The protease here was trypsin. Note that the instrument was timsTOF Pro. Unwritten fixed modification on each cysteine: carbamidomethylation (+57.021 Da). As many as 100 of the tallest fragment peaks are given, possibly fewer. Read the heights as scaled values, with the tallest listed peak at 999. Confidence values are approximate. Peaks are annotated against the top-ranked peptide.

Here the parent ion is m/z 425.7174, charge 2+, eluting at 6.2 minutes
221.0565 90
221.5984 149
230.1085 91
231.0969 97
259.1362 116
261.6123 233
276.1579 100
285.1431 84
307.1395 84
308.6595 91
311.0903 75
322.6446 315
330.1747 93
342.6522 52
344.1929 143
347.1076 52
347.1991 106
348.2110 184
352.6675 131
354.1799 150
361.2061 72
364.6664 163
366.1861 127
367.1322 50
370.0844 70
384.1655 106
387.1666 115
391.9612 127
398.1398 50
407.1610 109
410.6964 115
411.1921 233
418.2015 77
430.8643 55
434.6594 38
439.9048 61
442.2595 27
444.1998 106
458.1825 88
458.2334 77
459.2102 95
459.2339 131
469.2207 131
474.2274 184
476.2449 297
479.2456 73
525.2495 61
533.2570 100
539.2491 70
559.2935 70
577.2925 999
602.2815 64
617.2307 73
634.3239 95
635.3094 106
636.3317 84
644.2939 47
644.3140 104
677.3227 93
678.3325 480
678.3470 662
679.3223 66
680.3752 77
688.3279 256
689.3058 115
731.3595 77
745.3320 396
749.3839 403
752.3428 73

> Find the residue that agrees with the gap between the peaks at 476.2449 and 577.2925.
The residue matching the gap of 101.0476 is threonine (T), residue mass 101.0477.

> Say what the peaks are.
347.1991 → y3 +ATR
476.2449 → y4 +E
577.2925 → y5 +T
678.3470 → y6 +T
749.3839 → y7 +A
259.1362 → y2-NH3
330.1747 → y3-NH3
458.2334 → y4-H2O
559.2935 → y5-H2O
731.3595 → y7-H2O
366.1861 → y7-H2O^2+

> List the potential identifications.
TATTEATR
Estimated probability: 99%
Runners-up: none

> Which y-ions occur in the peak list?
y3, y4, y5, y6 and y7.

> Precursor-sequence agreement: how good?
m/z (calc) = 425.7169; error = +1.2 ppm.

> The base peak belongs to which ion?
m/z 577.2925, ion y5, the last 5 residues (TEATR), charge 1+.